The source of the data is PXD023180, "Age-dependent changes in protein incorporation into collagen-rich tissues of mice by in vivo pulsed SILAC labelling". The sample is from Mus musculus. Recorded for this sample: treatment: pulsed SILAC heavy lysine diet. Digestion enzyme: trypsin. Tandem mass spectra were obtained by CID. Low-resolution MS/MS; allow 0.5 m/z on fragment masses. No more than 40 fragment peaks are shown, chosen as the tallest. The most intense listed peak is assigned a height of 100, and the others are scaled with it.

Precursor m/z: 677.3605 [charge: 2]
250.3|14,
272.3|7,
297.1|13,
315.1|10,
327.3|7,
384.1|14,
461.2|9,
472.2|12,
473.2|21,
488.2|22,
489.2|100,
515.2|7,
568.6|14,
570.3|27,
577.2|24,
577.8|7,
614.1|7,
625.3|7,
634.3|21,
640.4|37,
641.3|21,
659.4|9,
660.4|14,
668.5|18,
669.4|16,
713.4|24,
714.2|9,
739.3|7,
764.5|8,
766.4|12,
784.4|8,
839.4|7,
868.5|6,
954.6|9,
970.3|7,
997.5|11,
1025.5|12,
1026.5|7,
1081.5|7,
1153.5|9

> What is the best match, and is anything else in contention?
SIQADGLVWGSSK(+6.02) (confidence 99%)

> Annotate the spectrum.
327.3 is y3, 384.1 is y4, 515.2 is b5, 570.3 is y5, 577.2 is y11^2+, 634.3 is y12^2+, 668.5 is p-H2O^2+, 764.5 is y7-H2O, 766.4 is b8-H2O, 784.4 is b8, 839.4 is y8, 954.6 is y9, 970.3 is b9, 1025.5 is y10, 1026.5 is y10 13C, 1153.5 is y11

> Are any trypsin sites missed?
No.

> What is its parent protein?
Elongation factor 1-beta (Eef1b, O70251), residues 164 to 176; it is shared, with other genes numbering 1.

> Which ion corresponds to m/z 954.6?
m/z 954.6 is y9: the last 9 residues (DGLVWGSSK), charge 1+.